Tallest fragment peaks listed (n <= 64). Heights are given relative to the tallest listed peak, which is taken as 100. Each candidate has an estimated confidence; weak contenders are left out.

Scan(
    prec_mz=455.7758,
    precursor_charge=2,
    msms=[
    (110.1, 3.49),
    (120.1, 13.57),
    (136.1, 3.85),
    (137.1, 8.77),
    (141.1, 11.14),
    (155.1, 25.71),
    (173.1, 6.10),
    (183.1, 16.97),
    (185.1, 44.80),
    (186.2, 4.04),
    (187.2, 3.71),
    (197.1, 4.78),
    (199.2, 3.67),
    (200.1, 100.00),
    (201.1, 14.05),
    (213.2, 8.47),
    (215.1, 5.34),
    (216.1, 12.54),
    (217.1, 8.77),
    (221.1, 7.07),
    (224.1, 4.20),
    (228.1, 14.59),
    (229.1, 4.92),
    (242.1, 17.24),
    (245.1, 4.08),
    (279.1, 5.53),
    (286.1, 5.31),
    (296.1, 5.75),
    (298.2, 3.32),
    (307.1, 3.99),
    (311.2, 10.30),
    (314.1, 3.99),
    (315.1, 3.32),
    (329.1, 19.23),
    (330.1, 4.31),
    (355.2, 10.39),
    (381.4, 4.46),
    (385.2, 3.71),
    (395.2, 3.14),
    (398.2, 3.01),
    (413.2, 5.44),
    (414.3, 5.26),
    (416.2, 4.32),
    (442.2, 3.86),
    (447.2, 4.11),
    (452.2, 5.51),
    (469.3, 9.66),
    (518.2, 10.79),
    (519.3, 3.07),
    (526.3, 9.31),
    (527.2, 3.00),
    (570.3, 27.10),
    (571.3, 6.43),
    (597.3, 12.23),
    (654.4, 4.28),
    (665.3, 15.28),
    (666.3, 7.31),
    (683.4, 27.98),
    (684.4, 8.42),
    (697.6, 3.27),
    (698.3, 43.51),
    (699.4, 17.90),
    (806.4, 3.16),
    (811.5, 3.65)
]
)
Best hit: NIITNLSK[Label:13C(6)15N(2)]
Chance of being right: 0.99
Competing matches: none
Mods: a heavy SILAC label on K8
Calculated mass: 909.5375 Da
Bonds covered: 6 of 7
From protein: DNA topoisomerase 1 (TOP1, P11387)
Taxon: Homo sapiens
Observed mass: 909.537 Da
Stretches of unproven order: N1-I2
Peak assignments: y(1)-H2O at 137.1, y(1) at 155.1, a(2) at 200.1, y(2)-H2O at 224.1, b(2) at 228.1, y(2) at 242.1, y(3) at 355.2, b(4) at 442.2, y(4)-NH3 at 452.2, y(4) at 469.3, y(5) at 570.3, y(5) iso1 at 571.3, y(6) at 683.4, y(6) iso1 at 684.4

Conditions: The material is from Homo sapiens. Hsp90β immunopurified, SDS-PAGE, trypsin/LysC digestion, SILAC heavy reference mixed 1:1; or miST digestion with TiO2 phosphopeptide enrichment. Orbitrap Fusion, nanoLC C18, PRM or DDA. Run on Orbitrap Fusion. Fragment tolerance: 0.5 m/z.